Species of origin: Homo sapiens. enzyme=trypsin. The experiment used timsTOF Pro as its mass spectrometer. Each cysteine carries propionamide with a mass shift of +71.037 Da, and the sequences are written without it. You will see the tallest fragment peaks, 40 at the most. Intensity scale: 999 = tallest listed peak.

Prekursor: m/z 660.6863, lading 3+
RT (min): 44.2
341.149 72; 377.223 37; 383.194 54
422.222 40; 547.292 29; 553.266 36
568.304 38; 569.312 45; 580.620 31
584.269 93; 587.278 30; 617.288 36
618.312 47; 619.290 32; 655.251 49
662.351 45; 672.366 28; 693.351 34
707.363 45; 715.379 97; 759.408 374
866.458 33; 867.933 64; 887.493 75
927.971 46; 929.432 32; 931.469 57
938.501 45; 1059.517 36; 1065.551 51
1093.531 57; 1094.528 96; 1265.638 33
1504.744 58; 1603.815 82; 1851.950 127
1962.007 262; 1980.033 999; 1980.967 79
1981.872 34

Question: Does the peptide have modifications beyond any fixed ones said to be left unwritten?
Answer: No.

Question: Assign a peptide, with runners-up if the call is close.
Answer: KPDQVFQSYKPGEVMVK
Confidence in the match: 99%
Next best: none found

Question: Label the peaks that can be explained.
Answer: 341.15 (int PDQ) | 377.22 (y(3)) | 383.19 (int PGEV) | 422.22 (b(7)^2+) | 547.29 (y(14)^3+) | 568.30 (b(5)) | 569.31 (y(10)^2+) | 662.35 (y(6)) | 715.38 (b(6)) | 759.41 (y(7)) | 867.93 (b(15)^2+) | 887.49 (y(8)) | 1093.53 (b(9)) | 1265.64 (y(11)) | 1504.74 (b(13)) | 1603.82 (b(14)) | 1851.95 (y(16)) | 1980.03 (precursor)